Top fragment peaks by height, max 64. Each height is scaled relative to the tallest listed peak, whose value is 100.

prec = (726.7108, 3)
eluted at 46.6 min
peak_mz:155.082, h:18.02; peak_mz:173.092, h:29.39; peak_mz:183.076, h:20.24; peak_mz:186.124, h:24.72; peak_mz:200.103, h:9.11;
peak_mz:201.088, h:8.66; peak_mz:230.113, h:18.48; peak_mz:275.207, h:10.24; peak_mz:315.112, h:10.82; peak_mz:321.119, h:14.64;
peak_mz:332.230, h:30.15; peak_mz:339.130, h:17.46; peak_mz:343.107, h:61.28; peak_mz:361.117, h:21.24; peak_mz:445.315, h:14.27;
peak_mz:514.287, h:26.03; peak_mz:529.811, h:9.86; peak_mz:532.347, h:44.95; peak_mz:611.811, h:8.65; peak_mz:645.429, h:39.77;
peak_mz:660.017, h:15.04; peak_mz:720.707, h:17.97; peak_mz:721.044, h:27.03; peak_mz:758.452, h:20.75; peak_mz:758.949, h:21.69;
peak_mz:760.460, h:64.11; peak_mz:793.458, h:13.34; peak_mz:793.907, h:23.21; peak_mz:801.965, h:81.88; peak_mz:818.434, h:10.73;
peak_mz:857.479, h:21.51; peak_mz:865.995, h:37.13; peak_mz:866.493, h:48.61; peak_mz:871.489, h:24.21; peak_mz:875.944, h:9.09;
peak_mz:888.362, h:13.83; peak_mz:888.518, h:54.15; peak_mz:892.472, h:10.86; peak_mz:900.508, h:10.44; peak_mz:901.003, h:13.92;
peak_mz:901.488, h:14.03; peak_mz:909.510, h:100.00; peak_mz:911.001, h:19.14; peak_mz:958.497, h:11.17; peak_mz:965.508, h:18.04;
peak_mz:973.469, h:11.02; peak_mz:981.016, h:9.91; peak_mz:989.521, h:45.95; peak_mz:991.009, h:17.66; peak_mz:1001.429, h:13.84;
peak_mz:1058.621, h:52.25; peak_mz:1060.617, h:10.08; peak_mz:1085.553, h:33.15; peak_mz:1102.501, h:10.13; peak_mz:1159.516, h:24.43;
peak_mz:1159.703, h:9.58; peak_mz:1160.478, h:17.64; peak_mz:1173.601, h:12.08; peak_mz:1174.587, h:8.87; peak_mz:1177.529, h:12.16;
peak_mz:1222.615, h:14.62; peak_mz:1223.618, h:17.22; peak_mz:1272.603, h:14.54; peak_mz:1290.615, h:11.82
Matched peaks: 275.207 = y2 +KK, 332.230 = y3 +G, 445.315 = y4 +I, 532.347 = y5 +S, 645.429 = y6 +I, 760.460 = y7 +D, 888.518 = y8 +Q, 1058.621 = y10 +GL, 529.811 = y10^2+, 758.452 = y14^2+, 801.965 = y15^2+ +S, 865.995 = y16^2+ +Q, 909.510 = y17^2+ +S, 989.521 = y18^2+ +C(cam), 660.017 = y18^3+, 201.088 = b2 +EA, 361.117 = b3 +C(cam), 1177.529 = b11, 1290.615 = b12 +L, 871.489 = y8-NH3, 793.458 = y15-NH3^2+, 857.479 = y16-NH3^2+, 900.508 = y17-H2O^2+, 901.003 = y17-NH3^2+, 981.016 = y18-NH3^2+, 183.076 = b2-H2O, 343.107 = b3-H2O, 888.362 = b8-H2O, 1102.501 = b10-H2O, 1159.516 = b11-H2O, 1272.603 = b12-H2O, 173.092 = a2, 720.707 = precursor-H2O^3+, 721.044 = precursor-NH3^3+, 186.124 = internal GK, 758.949 = y14^2+ isotope, 866.493 = y16^2+ isotope
Likeliest peptide: EAC(cam)SQSSRLTGLQDISIGKK
P(correct): 99%
Calculated monoisotopic mass: 2177.1110 Da
Precursor error: -0.2 ppm
Source protein: Zinc finger protein 445 (ZNF445, P59923)
Protein positions: 957-976
Neutral mass: 2177.111 Da

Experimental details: The sample was prepared from Homo sapiens. The sample: strain: U2OS; treatment: untreated; time: 0 h; extract: His10-SUMO-2 conjugate purification (denaturing). Proteins were subjected to digestion with trypsin. MS/MS fragmentation: HCD.